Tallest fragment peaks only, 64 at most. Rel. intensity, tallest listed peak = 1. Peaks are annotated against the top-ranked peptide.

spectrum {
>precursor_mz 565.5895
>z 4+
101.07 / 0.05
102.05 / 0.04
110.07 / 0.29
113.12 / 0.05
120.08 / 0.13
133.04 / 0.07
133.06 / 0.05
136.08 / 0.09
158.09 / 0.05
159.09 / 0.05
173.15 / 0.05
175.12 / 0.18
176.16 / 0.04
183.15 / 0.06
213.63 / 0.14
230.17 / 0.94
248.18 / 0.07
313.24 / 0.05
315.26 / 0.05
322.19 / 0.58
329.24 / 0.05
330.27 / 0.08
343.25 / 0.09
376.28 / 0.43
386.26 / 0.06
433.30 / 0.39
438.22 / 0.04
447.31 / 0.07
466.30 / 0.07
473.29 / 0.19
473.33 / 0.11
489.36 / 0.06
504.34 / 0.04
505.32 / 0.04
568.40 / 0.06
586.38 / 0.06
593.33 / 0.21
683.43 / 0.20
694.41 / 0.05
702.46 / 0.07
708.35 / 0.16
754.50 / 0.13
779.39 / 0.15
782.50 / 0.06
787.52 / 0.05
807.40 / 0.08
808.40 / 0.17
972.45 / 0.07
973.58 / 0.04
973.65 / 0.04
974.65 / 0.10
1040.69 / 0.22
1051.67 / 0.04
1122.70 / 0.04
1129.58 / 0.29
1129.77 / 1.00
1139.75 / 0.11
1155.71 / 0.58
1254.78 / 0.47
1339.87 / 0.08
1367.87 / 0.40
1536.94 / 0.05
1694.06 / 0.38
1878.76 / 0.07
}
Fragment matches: y1 (376.28); y2 (433.30); y3 (593.33); y4 (708.35); y5 (779.39); b2 (473.29); b4 (683.43); b5 (1040.69); b6 (1155.71); b7 (1254.78); b8 (1367.87); a8 (1339.87); internal K(+229.16)PL (568.40); internal LK(+229.16)D (586.38); internal PLK(+229.16)DV (782.50); imm(C(cam)) (133.04); intact tag (230.17)
Proposed peptide: DK(+229.16)PLK(+229.16)DVIIADC(+57.02)GK(+229.16), 0.99
Modifications: a TMT 6/10/11-plex tag on K2, a TMT 6/10/11-plex tag on K5, carbamidomethylation on C12 and a TMT 6/10/11-plex tag on K14
Chemical formula: C92[13C]12H178N21[15N]3O28S
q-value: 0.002
Protein: Peptidyl-prolyl cis-trans isomerase B (PPIB, P23284)
Protein positions: 191-204
Stretches of unproven order: D1-K2, P3-L4

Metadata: Sample source (organism): Homo sapiens. Sample conditions: material: esophageal biopsy; multiplexed: Barrett's esophagus, paired adjacent normal and non-Barrett's control biopsies. The protein sample was treated with trypsin for digestion. Note that the instrument was Q Exactive HF-X. Where isotope peaks gave a fragment's charge, it was converted to its singly charged m/z.